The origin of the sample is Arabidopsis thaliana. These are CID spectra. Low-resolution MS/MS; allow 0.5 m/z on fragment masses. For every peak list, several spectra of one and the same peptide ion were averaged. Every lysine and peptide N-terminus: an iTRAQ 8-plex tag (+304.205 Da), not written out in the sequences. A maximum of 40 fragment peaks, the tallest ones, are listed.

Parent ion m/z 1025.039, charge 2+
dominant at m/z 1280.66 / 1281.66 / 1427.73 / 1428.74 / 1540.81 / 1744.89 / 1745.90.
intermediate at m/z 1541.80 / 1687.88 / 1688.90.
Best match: GFIFGVASSAYQVEGGR (90%)
Modifications: only the fixed ones | Formula: C86[13C]7H141N24[15N]O27 | Calculated mass: 2048.0634 Da | Intensity explained: 76% | Cleavages seen: 4 of 16 | Taxon: Arabidopsis thaliana | Order not shown by the fragments: G5-R17
Matched peaks: 1280.66 y13, 1427.73 y14, 1540.81 y15, 1687.88 y16, 1281.66 y13 iso1, 1428.74 y14 iso1, 1541.80 y15 iso1, 1688.90 y16 iso1